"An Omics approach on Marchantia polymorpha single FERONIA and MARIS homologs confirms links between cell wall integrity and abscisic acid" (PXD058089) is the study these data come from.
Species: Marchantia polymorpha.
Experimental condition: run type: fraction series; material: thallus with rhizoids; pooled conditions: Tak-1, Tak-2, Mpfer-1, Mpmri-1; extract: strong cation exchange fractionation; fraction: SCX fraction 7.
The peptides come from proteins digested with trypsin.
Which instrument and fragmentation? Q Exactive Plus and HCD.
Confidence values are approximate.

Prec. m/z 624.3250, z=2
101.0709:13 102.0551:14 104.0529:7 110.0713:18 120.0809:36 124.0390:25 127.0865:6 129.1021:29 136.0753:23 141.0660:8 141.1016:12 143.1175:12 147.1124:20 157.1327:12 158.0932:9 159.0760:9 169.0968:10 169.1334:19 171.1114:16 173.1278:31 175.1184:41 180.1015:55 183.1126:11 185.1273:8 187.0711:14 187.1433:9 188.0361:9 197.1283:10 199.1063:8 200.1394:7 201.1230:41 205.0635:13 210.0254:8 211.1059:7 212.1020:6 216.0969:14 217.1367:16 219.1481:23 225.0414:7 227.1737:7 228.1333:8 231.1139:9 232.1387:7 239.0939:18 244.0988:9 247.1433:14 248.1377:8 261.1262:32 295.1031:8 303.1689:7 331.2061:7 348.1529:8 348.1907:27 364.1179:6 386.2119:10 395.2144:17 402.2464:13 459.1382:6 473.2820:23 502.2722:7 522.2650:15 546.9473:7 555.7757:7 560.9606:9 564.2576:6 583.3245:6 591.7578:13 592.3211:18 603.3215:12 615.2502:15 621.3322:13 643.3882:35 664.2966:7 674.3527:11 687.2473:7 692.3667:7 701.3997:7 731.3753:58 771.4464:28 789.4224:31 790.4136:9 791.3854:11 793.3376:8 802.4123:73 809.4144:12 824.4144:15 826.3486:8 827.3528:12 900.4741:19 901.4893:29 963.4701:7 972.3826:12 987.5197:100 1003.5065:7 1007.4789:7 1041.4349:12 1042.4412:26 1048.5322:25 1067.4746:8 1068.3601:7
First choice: IM(ox)SEQGIAAGVR
Estimated confidence: 99%
Chemical formula: C51H90N16O18S | Monoisotopic mass: 1246.6340 Da | Explained intensity: 22% | Bonds covered: 7 of 11 | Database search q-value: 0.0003 | Precursor neutral mass: 1246.635 Da | Residues the ladder does not order: I1-M2, S3-E4, G6-I7, G10-V11
Fragment matches: y1 +R = 175.1184; y3 +GV = 331.2061; y4 +A = 402.2464; y5 +A = 473.2820; y7 +GI = 643.3882; y8 +Q = 771.4464; y10 +SE = 987.5197; b2 +IM(ox) = 261.1262; y1-NH3 = 158.0932; b2-CH4SO = 197.1283; prec-CH4SO++ = 592.3211; imm Q = 101.0709; imm E = 102.0551; imm M = 104.0529